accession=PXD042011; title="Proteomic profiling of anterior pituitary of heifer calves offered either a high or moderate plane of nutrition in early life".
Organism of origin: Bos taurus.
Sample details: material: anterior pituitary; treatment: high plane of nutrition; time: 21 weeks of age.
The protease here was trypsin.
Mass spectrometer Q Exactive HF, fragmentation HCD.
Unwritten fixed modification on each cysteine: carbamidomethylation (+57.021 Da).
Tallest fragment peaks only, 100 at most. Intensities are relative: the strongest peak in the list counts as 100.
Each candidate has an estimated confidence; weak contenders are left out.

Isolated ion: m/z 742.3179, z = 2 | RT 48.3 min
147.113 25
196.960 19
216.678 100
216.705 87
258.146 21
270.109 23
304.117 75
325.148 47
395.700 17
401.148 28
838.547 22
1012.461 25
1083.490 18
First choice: [Gln->pyro-Glu]-QASMADYEETVEK
P(correct): 0.90
Other candidates: none
Modifications: cyclisation to pyroglutamate on the N-terminus
Chemical formula: C62H94N14O26S
Mass error: +1.9 ppm
Share of listed intensity explained: 27%
Bond coverage: 4 of 12
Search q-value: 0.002
Species: Bos taurus
Neutral mass: 1482.621 Da
Order not shown by the fragments: Q1-S3, D6-E12
Interpreted peaks:
m/z 147.11: y1+
m/z 258.15: y2-H2O+
m/z 270.11: b3+
m/z 401.15: b4+
m/z 1012.46: y8+
m/z 1083.49: y9+